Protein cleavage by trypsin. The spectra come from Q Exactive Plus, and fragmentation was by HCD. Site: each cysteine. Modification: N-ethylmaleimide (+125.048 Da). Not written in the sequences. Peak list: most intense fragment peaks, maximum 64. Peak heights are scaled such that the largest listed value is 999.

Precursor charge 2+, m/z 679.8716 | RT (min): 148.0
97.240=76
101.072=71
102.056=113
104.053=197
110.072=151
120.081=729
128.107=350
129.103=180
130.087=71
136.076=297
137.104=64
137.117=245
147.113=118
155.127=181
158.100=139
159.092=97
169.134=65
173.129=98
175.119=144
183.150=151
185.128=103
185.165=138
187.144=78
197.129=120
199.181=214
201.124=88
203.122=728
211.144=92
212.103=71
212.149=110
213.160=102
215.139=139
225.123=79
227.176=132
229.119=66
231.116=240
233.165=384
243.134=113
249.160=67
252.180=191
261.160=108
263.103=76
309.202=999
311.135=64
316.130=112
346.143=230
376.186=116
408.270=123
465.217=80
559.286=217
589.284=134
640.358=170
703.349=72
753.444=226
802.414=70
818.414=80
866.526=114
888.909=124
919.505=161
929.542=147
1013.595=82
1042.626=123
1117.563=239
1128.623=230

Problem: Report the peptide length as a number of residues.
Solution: It contains 12 residues.

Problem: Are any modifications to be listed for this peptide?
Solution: Yes, the peptide is modified: a heavy SILAC label on K12.

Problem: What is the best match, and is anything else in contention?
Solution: MVDFLLTMVPGK(+8) (0.99)

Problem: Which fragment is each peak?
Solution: 104.053 is Imm-M, 120.081 is Imm-F, 137.117 is y1-H2O, 155.127 is y1, 169.134 is internal VP-CO, 187.144 is internal LT-CO, 197.129 is internal VP, 199.181 is internal LL-CO, 203.122 is a2, 212.149 is y2, 215.139 is internal LT, 227.176 is internal LL, 231.116 is b2, 233.165 is internal FL-CO, 261.160 is internal FL, 263.103 is internal DF, 309.202 is y3, 346.143 is b3, 376.186 is internal DFL, 408.270 is y4, 640.358 is y6, 753.444 is y7, 802.414 is b7-H2O, 866.526 is y8, 1013.595 is y9, 1128.623 is y10

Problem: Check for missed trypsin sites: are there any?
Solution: No missed sites.

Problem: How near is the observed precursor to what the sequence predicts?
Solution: The mass error is +4.2 ppm, as the calculated m/z is 679.8687.